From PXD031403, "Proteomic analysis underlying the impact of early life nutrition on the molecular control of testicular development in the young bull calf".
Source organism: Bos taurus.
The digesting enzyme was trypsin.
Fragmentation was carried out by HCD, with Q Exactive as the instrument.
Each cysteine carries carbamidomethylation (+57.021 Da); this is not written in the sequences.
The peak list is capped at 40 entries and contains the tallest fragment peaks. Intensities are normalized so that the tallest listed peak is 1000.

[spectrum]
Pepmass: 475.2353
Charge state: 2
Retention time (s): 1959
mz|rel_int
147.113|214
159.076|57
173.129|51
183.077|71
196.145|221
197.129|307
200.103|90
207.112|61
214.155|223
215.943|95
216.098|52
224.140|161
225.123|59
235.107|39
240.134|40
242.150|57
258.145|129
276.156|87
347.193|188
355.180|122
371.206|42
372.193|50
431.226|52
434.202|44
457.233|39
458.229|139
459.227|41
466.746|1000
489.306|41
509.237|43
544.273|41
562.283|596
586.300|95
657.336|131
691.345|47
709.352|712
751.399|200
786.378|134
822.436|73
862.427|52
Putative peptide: DAELNIM[+15.9949]K
Estimated probability: 55%
Lower-ranked matches: VMVEQSEK 5%
Different peptides fit this precursor.
Measured neutral mass: 948.456 Da
Assigned peaks for the first candidate: 147.113 -> y1 | 159.076 -> a2